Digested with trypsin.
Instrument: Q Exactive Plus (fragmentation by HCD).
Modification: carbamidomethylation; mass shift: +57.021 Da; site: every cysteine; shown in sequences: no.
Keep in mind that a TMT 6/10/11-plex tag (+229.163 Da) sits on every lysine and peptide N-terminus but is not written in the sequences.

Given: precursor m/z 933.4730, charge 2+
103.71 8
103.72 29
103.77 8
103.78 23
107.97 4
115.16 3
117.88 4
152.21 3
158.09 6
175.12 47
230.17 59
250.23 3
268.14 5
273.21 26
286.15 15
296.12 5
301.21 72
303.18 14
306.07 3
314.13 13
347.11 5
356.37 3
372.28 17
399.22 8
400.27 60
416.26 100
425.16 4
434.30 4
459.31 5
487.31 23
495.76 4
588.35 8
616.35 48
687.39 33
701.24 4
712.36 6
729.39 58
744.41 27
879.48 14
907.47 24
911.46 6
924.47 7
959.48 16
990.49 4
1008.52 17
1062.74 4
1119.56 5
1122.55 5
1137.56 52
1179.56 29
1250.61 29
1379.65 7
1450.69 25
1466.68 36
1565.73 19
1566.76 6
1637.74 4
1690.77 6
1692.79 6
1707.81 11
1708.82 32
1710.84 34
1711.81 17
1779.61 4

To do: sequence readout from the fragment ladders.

The precursor, m/z 933.4730 with charge state 2+, has neutral mass 1864.931 Da.

Series: y; read from: C-terminus; start: water plus a proton (19.018):
y1 175.12: +156.10 = R
y2 303.18: +128.06 = Q
y3 416.26: +113.08 = L/I
y(n) 729.39: +313.13 = an unassigned stretch
y(n) 959.48: +230.09 = possibly E + T, or M + V (order not shown)
y(n) 1122.55: +163.07 = Y
y(n) 1179.56: +57.01 = G
y(n) 1250.61: +71.05 = A
y(n) 1379.65: +129.04 = E
y(n) 1466.68: +87.03 = S
Delta (MH+ - last y): 399.26 = possibly A + V, or G + L/I, after taking off the terminal +229.16 (order not shown)

With a proton (1.007) as the starting point, the b ladder from the N-terminus reads:
b1 301.21: +300.20 = A with the terminal +229.16
b2 400.27: +99.06 = V
b3 487.31: +87.04 = S
b4 616.35: +129.04 = E
b5 687.39: +71.04 = A
b6 744.41: +57.02 = G
b7 907.47: +163.06 = Y
b8 1008.52: +101.05 = T
b9 1137.56: +129.04 = E
b(n) 1450.69: +313.13 = an unassigned stretch
Last b -> MH+ - H2O (whole peptide): 397.24 = an unassigned stretch

So far the sequence reads AVSEAGYTE[gap 313.13]LQR, with masses in place of the unread parts. Each L may be isoleucine.

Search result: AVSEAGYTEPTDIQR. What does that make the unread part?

- PTD: calculated 313.127, observed 313.13
Whole peptide: calculated 1864.937 Da, measured 1864.931.

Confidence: very strong, 99%
Marked peaks:
* 158.09 = y_1-NH3
* 175.12 = y_1
* 230.17 = intact tag
* 273.21 = a_1
* 286.15 = y_2-NH3
* 296.12 = internal-PTD-H2O
* 301.21 = b_1
* 303.18 = y_2
* 314.13 = internal-PTD
* 372.28 = a_2
* 400.27 = b_2
* 416.26 = y_3
* 459.31 = a_3
* 487.31 = b_3
* 588.35 = a_4
* 616.35 = b_4
* 687.39 = b_5
* 712.36 = y_6-NH3
* 729.39 = y_6
* 744.41 = b_6
* 879.48 = a_7
* 907.47 = b_7
* 924.47 = parent-H2O^2+
* 959.48 = y_8
* 1008.52 = b_8
* 1119.56 = b_9-H2O
* 1122.55 = y_9
* 1137.56 = b_9
* 1179.56 = y_10
* 1250.61 = y_11
* 1379.65 = y_12
* 1450.69 = b_12
* 1466.68 = y_13
* 1565.73 = y_14